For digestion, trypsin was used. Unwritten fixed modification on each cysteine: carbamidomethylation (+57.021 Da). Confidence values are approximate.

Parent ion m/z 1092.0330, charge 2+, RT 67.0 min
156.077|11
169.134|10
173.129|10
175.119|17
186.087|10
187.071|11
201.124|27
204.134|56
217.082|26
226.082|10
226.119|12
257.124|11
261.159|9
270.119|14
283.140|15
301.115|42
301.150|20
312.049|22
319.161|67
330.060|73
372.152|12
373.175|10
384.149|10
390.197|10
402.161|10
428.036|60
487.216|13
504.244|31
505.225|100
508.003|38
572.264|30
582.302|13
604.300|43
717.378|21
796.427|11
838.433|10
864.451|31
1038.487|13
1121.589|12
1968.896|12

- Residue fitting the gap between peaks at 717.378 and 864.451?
  Gap: 147.073 | Match: phenylalanine (F) | Residue mass: 147.068

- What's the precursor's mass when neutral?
  2182.051 Da, found by subtracting 1.00728 from the m/z and multiplying the difference by 2.

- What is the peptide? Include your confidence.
  #1 VTDGQAFDLDASVFLVGEDGK, 0.99

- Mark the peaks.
  173.129,a2
186.087,int GQ
187.071,int DA
201.124,b2
204.134,y2
217.082,int TD
257.124,int GQA
261.159,int FL
301.115,int DGQ
301.150,y3-H2O
319.161,y3
372.152,int DGQA
373.175,b4
402.161,int TDGQ
487.216,y5-H2O
505.225,y5
572.264,b6
604.300,y6
717.378,y7
864.451,y8
1121.589,y11

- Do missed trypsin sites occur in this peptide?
  None present.

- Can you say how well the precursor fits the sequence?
  theoretical_mz=1092.0288; error=+3.9 ppm.

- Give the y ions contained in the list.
  y2, y3, y5, y6, y7, y8 and y11.